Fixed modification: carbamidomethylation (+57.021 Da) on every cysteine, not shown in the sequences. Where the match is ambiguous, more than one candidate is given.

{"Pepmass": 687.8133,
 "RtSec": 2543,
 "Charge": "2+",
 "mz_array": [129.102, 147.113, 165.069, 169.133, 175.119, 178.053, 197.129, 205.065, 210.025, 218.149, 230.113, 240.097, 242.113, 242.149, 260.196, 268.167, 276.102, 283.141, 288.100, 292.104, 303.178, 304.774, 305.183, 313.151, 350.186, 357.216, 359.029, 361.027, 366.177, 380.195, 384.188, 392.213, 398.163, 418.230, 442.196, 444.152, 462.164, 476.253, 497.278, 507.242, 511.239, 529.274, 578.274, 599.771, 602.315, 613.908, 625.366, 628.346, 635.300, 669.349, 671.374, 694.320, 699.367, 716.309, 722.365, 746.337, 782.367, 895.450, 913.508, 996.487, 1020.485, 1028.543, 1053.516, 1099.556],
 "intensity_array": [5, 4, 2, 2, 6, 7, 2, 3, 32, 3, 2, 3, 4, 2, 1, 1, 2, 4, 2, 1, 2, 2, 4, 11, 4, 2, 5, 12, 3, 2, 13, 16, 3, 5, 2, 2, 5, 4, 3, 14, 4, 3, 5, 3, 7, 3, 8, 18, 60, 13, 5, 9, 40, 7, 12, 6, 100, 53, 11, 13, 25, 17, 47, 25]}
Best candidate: SSM(ox)GTIFGADSSAK
How sure: 0.99
Calculated mass: 1373.6133 Da
Cleavages seen: 11 of 13
Protein match: Peptidase C14 caspase domain-containing protein (CHLRE_03g184700v5, A8IRH4)
Location: 217-230
Precursor neutral mass: 1373.612 Da
Order taken from the database: S1-M3
What each peak is: {"129.102": "y1-H2O", "147.113": "y1", "205.065": "int. M(ox)G", "218.149": "y2", "305.183": "y3", "392.213": "y4", "462.164": "b5-H2O", "507.242": "y5", "578.274": "y6", "635.300": "y7", "782.367": "y8", "895.450": "y9", "996.487": "y10", "1053.516": "y11"}

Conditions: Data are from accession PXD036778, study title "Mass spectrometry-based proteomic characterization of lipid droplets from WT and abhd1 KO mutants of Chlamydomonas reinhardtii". Sample origin: Chlamydomonas reinhardtii. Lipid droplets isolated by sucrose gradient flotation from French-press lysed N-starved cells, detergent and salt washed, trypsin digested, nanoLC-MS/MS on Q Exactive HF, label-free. The digestion used trypsin. Mass spectrometer: Q Exactive HF.